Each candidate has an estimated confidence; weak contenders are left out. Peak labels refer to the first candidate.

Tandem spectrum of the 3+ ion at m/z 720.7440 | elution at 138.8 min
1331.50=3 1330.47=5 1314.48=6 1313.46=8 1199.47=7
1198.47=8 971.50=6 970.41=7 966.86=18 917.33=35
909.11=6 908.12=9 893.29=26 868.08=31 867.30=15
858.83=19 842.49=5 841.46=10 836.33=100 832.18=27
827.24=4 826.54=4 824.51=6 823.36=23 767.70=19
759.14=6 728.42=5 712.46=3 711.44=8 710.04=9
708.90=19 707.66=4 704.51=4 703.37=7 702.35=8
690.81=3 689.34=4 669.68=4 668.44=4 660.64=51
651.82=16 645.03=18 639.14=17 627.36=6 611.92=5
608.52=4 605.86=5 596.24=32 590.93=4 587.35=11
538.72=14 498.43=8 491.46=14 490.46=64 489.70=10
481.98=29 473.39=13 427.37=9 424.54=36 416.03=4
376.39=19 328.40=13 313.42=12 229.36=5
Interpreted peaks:
- 229.36: b2
- 328.40: b3
- 376.39: y1
- 424.54: y3^2
- 427.37: b4
- 473.39: y2-NH3
- 481.98: y4^2
- 490.46: y2
- 491.46: y2+i
- 498.43: b5
- 538.72: y5^2
- 590.93: b11-H2O^2
- 596.24: y6^2
- 611.92: y12^3
- 627.36: b6
- 645.03: y13^3
- 660.64: y7^2
- 728.42: b7
- 767.70: y9^2
- 827.24: b13-H2O^2
- 832.18: y10^2
- 836.33: b13^2
- 841.46: b8
- 842.49: b8+i
- 858.83: y11-H2O^2
- 893.29: b14^2
- 908.12: y12-H2O^2
- 917.33: y12^2
- 966.86: y13^2
First choice: DIVVAETLEDLDK[+229.1629]NK[+229.1629]
Conf.: 99%
Modifications: a TMT 6/10/11-plex tag on K13 and a TMT 6/10/11-plex tag on K15 | Chemical formula: C89[13C]8H164N20[15N]2O32 | Theoretical neutral mass: 2159.2091 Da | Mass error: +0.5 ppm | Bonds covered: 13 of 14 | Protein: Reticulocalbin-3 (Rcn3, Q8BH97) | Protein positions: 202-216 | Residues the ladder does not order: D1-I2

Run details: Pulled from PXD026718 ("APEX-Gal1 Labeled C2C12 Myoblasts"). The biological source of the sample is Mus musculus. The sample: strain: C2C12; material: myoblast cells; treatment: APEX-galectin-1 proximity labeling; extract: streptavidin enrichment of biotinylated proteins. Digestion of the proteins employed trypsin. Instrument: Orbitrap Fusion, CID. Low-resolution MS/MS; allow 0.5 m/z on fragment masses.